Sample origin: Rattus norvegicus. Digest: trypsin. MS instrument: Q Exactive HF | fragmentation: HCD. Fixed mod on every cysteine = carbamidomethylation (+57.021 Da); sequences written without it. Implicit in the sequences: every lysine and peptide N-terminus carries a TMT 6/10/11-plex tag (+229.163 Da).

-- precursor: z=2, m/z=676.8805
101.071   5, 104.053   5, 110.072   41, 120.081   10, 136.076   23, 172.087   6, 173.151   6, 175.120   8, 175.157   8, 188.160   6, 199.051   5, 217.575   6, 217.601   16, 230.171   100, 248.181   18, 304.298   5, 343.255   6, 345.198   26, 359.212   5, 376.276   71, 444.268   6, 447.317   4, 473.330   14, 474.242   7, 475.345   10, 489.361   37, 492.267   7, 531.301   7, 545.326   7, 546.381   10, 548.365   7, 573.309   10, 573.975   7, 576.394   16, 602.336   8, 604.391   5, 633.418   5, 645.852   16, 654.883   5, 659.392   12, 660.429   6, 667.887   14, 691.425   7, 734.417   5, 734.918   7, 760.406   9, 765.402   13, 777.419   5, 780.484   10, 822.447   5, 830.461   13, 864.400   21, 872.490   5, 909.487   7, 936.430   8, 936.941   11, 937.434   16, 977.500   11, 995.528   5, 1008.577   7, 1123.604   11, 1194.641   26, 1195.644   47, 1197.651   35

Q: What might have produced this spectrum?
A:
1. DVSMSDLK 0.99

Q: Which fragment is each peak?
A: intact tag = 230.171 | y1 = 376.276 | y2 = 489.361 | b1 = 345.198 | b6 = 864.400 | b7 = 977.500 | y6 = 909.487 | b3 = 531.301 | y7 = 1008.577 | y4 = 691.425 | b2 = 444.268 | imm M = 104.053 | y3 = 604.391 | y5 = 822.447

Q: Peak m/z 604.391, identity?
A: The identity of the m/z 604.391 peak is y3: the last 3 residues (DLK), charge 1+.

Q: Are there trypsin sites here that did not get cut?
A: Missed sites: 0.